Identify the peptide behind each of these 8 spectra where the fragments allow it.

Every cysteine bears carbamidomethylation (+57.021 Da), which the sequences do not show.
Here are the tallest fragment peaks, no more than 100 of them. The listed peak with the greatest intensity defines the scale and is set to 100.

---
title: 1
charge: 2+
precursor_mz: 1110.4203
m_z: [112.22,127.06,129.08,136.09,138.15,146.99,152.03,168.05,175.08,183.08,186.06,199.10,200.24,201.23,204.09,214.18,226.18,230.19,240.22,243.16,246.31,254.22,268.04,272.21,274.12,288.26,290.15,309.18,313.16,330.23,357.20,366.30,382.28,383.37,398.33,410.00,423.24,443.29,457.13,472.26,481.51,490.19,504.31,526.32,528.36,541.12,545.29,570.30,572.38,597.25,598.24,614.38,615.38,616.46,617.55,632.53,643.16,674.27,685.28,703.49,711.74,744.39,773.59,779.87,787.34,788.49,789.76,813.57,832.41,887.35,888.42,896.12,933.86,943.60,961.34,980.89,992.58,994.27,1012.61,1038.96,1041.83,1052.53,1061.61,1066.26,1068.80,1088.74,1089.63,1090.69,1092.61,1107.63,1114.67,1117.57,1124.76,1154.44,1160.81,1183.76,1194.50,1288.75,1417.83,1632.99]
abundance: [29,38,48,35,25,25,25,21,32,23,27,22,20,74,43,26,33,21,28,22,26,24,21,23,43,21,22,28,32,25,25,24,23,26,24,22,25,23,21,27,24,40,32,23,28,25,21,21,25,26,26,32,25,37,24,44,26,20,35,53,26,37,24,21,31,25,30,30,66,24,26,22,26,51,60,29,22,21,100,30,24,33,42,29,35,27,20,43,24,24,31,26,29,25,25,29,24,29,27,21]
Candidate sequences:
#1 AESSDSGAES(+79.97)EEEEAQEEVK	80%
#2 AESSDS(+79.97)GAESEEEEAQEEVK	10%
Measured neutral mass: 2218.826 Da
Ions assigned (top candidate): y1-18 = 129.08; y1 = 146.99; b2-18 = 183.08; b2 = 201.23; y2 = 246.31; b3 = 288.26; b4-18 or y3-18 = 357.20; b5-18 = 472.26; b5 = 490.19; y4 = 504.31; y5 = 632.53; y6 = 703.49; y14-98(2+) = 773.59; y7 = 832.41; y8 = 961.34; parent-98(2+) = 1061.61; y9 = 1090.69; y11-98 = 1288.75

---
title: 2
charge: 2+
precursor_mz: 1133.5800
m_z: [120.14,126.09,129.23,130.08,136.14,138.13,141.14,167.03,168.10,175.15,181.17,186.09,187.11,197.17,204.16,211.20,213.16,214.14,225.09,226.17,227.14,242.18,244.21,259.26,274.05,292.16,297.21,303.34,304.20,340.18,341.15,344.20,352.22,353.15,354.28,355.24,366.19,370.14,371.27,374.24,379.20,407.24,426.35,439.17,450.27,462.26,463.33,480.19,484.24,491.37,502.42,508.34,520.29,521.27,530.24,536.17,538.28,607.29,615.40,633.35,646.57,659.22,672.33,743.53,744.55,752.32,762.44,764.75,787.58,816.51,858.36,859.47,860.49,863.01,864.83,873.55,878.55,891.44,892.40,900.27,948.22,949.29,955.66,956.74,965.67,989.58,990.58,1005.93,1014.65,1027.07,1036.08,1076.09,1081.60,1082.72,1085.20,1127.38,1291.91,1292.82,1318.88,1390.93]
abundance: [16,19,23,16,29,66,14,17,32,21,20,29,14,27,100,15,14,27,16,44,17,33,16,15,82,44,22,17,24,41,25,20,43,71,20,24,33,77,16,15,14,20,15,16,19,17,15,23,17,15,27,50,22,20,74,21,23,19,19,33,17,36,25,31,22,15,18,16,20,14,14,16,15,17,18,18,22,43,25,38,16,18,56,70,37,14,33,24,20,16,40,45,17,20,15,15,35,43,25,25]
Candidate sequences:
#1 QLQPAPLEPLGS(+79.97)PDAGLGAAVGK	99%
Molecular formula: C97H161N26O34P
Calculated mass: 2265.1406 Da
Share of listed intensity explained: 34%
Cleavages seen: 13 of 22
Measured neutral mass: 2265.145 Da
Ions assigned: y1-18 = 129.23; y2-18 = 186.09; y2 = 204.16; a2 = 214.14; b2-17 = 225.09; b2 = 242.18; y3 = 303.34; b3-18 = 352.22; b3-17 = 353.15; b3-17 M+1 = 354.28; b3 = 370.14; b3 M+1 = 371.27; y4 = 374.24; b4-17 = 450.27; y6-18 = 484.24; y6 = 502.42; b5-18 = 520.29; b5 = 538.28; a6 = 607.29; y7 = 615.40; y8 = 672.33; y9 = 743.53; y10 = 858.36; b8-18 = 859.47; y20-98(2+) or y19(2+) = 900.27; y20(2+) = 949.29; y11 = 955.66; y13-98 = 1081.60; y15-98 = 1291.91; y14 = 1292.82

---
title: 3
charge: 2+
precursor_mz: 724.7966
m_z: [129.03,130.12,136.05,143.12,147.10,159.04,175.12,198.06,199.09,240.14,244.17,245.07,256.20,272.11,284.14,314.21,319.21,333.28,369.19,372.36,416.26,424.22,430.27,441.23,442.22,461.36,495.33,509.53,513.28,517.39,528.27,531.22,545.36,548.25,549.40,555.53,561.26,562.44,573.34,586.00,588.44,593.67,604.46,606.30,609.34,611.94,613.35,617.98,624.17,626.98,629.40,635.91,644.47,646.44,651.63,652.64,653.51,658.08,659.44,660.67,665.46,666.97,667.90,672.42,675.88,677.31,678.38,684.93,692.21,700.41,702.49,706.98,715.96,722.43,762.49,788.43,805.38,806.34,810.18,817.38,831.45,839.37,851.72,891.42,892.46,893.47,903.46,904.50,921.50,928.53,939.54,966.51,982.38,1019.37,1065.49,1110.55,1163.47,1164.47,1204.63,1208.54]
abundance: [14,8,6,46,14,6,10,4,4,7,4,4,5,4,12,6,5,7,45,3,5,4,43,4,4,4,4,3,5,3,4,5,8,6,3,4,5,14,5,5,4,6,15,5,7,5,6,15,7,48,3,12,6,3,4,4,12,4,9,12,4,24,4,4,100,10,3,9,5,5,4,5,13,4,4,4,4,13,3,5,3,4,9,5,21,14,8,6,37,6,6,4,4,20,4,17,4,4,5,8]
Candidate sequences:
#1 RQSSS(+79.97)YDDPWK	70%
#2 RQSS(+79.97)SYDDPWK	25%
Measured neutral mass: 1447.579 Da
Ions assigned (top candidate): a1 or y1-18 = 129.03; immonium Y = 136.05; y1 = 147.10; immonium W = 159.04; y2 = 333.28; b3 = 372.36; y3 = 430.27; b4-18 = 441.23; y4 = 545.36; parent-98(2+) = 675.88; parent-18(2+) = 715.96; y6-18 = 805.38; b7-98 or y6-17 = 806.34; y7-98 = 892.46; y7-98 M+1 = 893.47; b8-98 = 921.50; b8 = 1019.37; b10-98 = 1204.63

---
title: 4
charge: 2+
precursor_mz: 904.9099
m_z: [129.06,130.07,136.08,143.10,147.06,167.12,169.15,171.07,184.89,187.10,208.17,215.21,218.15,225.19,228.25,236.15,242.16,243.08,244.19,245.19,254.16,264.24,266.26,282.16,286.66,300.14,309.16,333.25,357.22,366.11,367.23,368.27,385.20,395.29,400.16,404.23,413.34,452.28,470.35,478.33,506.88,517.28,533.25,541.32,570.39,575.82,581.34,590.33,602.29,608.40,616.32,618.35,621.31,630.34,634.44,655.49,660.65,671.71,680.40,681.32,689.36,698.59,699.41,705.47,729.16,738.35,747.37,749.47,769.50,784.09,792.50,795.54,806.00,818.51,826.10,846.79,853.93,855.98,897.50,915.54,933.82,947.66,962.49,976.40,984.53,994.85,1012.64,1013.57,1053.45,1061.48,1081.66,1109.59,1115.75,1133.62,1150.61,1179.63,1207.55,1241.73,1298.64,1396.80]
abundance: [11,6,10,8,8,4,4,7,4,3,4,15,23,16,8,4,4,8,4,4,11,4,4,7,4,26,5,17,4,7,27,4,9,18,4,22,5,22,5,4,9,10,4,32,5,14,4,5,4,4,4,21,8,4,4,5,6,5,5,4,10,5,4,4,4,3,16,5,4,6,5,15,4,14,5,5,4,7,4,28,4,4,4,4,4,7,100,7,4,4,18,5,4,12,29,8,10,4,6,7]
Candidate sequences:
#1 ELGLGCS(+79.97)PPAETLADAK	99%
Molecular formula: C73H122N19O30PS
Calculated mass: 1807.8063 Da
Share of listed intensity explained: 56%
Cleavages seen: 15 of 16
Measured neutral mass: 1807.805 Da
Ions assigned: y1-18 = 129.06; y1 = 147.06; a2 = 215.21; y2 = 218.15; b2-18 = 225.19; b2 = 243.08; b3-18 = 282.16; b3 = 300.14; y3 = 333.25; a4 = 385.20; b4-18 = 395.29; y4 = 404.23; b4 = 413.34; b5-18 = 452.28; b5 = 470.35; y10(2+) = 506.88; y5 = 517.28; y11-98(2+) = 541.32; y11(2+) = 590.33; a6 = 602.29; y6 = 618.35; y12-98(2+) = 621.31; b6 = 630.34; y7 = 747.37; y8 = 818.51; y9-18 = 897.50; y9 = 915.54; y10 = 1012.64; y10 M+1 = 1013.57; y11-98 = 1081.66; y11 = 1179.63; y12-98 = 1241.73; y13-98 = 1298.64

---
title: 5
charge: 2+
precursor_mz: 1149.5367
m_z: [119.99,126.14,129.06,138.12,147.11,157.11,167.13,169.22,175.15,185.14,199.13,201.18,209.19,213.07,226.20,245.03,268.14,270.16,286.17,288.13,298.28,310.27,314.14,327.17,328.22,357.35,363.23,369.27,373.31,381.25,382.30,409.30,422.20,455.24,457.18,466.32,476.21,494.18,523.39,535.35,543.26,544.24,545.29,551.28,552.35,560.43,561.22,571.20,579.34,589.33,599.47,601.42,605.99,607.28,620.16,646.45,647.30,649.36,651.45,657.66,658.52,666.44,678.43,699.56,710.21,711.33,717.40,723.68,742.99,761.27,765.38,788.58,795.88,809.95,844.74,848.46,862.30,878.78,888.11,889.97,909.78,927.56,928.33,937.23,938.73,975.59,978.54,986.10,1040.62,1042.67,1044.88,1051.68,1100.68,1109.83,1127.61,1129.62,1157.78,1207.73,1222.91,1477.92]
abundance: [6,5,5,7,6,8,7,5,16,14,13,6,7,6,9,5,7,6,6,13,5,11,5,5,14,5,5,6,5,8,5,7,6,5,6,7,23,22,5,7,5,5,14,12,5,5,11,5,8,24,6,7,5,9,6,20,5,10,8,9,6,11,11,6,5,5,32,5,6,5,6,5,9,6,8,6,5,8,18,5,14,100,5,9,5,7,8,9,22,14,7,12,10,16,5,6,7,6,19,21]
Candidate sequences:
#1 EPTPSIAS(+79.97)DIS(+79.97)LPIATQELR	65%
#2 EPTPS(+79.97)IASDIS(+79.97)LPIATQELR	30%
Measured neutral mass: 2297.059 Da
Ions assigned (top candidate): y1-18 = 157.11; y1 = 175.15; a2 = 199.13; b2-18 = 209.19; y2-18 = 270.16; y2 = 288.13; b3-18 = 310.27; b3 = 328.22; b5-18 = 494.18; y4 = 545.29; b6-18 = 607.28; y5 = 646.45; y5 M+1 = 647.30; b7-18 = 678.43; y6 = 717.40; b8-98 = 765.38; y8 = 927.56; y17-98(2+) or y16(2+) = 937.23; b9 = 978.54; y17(2+) = 986.10; y9 = 1040.62; parent-98(2+) = 1100.68; y10 = 1207.73

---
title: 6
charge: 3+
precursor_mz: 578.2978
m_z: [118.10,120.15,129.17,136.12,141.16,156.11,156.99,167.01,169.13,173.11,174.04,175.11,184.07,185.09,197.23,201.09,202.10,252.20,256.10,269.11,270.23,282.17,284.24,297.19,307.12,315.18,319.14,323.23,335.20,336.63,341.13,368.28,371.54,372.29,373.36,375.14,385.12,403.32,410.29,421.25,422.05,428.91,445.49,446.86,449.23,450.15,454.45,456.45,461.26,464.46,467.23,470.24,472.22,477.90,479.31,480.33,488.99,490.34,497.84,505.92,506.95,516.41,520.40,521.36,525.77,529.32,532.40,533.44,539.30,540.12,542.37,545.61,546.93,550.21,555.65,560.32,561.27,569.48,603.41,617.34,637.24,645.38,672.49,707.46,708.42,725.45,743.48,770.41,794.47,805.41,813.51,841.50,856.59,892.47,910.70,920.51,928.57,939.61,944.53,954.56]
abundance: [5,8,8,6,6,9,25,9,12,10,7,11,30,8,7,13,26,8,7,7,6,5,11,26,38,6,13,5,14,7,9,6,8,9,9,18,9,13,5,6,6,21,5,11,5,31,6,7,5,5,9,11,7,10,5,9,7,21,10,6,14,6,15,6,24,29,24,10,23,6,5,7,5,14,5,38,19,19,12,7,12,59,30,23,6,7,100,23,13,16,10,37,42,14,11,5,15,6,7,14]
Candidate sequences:
#1 RIDFIPVSPAPS(+79.97)PTR	85%
#2 RIDFIPVSPAPSPT(+79.97)R	15%
Molecular formula: C75H122N21O24P
Calculated mass: 1731.8709 Da
Share of listed intensity explained: 25%
Cleavages seen: 6 of 14
Measured neutral mass: 1731.872 Da
Ions assigned (top candidate): immonium F = 120.15; a1 = 129.17; y1 = 175.11; b2-18 = 252.20; y5(2+) = 319.14; b5(2+) = 323.23; b3-17 = 368.28; y7(2+) = 403.32; b7(2+) = 421.25; y8(2+) = 446.86; b4 = 532.40; b4 M+1 = 533.44; y5-98 = 539.30; y5-98 M+1 = 540.12; y5 = 637.24; b5 = 645.38; y7-98 = 707.46; b6-17 = 725.45; y8-98 = 794.47; y7 = 805.41; b7 = 841.50; y8 = 892.47; b8 = 928.57

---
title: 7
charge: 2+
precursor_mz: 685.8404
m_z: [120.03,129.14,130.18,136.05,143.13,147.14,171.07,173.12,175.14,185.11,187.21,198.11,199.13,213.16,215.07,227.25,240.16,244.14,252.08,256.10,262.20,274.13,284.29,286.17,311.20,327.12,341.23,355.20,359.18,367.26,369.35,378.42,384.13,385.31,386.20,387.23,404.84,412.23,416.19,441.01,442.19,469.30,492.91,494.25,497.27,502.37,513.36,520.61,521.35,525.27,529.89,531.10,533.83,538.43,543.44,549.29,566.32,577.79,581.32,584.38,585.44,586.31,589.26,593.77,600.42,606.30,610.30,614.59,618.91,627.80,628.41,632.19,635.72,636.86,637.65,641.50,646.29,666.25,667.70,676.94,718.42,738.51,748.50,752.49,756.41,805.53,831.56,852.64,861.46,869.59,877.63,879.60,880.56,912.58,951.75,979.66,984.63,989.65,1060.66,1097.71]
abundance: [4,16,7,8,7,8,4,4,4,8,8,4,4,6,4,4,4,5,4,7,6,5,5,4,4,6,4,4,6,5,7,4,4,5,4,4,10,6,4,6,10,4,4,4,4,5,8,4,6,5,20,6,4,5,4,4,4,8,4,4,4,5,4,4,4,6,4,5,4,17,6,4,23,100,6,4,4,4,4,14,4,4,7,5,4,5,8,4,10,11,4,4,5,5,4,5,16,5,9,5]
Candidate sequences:
#1 TLS(+79.97)KLNLCVDK	98%
Molecular formula: C55H100N15O21PS
Calculated mass: 1369.6677 Da
Share of listed intensity explained: 37%
Cleavages seen: 7 of 10
Measured neutral mass: 1369.666 Da
Ions assigned: y1-18 = 129.14; y1 = 147.14; a2 = 187.21; b2 = 215.07; y2-18 = 244.14; y2 = 262.20; b3-98 = 284.29; b4-98 = 412.23; y4 = 521.35; b5-98 = 525.27; y9-98(2+) = 529.89; b5-17 = 606.30; y10(2+) = 635.72; parent-98(2+) = 636.86; parent-18(2+) = 676.94; b7-98 = 752.49; y7 = 861.46; b8-98 = 912.58; y8 = 989.65

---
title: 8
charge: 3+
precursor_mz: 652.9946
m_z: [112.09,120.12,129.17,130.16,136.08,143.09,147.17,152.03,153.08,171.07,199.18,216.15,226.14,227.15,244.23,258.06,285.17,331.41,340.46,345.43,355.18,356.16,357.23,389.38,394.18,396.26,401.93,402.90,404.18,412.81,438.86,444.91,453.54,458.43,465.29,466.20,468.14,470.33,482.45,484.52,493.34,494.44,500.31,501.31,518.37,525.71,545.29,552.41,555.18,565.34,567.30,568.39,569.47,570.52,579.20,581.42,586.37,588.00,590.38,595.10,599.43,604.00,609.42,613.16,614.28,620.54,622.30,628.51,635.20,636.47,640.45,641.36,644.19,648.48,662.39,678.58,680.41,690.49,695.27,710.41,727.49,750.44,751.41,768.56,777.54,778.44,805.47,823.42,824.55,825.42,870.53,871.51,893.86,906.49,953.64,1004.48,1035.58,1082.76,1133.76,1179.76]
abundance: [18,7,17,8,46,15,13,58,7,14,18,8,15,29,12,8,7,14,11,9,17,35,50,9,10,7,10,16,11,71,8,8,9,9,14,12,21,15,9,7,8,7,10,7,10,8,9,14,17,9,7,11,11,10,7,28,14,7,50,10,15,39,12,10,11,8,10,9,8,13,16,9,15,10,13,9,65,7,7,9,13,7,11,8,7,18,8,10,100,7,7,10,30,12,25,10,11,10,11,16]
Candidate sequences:
#1 SKS(+79.97)PGLGAPEEPQEIPLK	70%
#2 SKS(+79.97)PGLGAPEEPQEILPK	25%
Measured neutral mass: 1955.962 Da
Ions assigned (top candidate): y1-18 = 129.17; y1 = 147.17; b2-17 = 199.18; b2 = 216.15; b3-98 = 285.17; a3 = 355.18; y3 = 357.23; b9-98(2+) = 389.38; y7(2+) = 412.81; y4 = 470.33; b11-98(2+) = 518.37; b6-98 = 552.41; y5-18 or y10-18(2+) = 581.42; y10(2+) = 590.38; y5 = 599.43; b7-98 = 609.42; parent-98(3+) = 620.54; b7-17 = 690.49; b14-98(2+) = 695.27; y6 = 727.49; a8 = 750.44; b9-98 = 777.54; b8 = 778.44; y7 = 824.55; y7 M+1 = 825.42; y16(2+) = 871.51; y8 = 953.64; b10 = 1004.48; b11-98 = 1035.58; y9 = 1082.76; y10 = 1179.76

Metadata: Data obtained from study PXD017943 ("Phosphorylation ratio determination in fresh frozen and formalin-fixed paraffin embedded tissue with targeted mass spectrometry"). The sample under study is from Homo sapiens. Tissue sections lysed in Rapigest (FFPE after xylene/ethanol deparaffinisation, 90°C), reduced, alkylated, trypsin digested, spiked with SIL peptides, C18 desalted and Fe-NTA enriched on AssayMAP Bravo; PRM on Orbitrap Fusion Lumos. Instrument used: Orbitrap Fusion Lumos. Fragment m/z values are accurate only to about 0.5.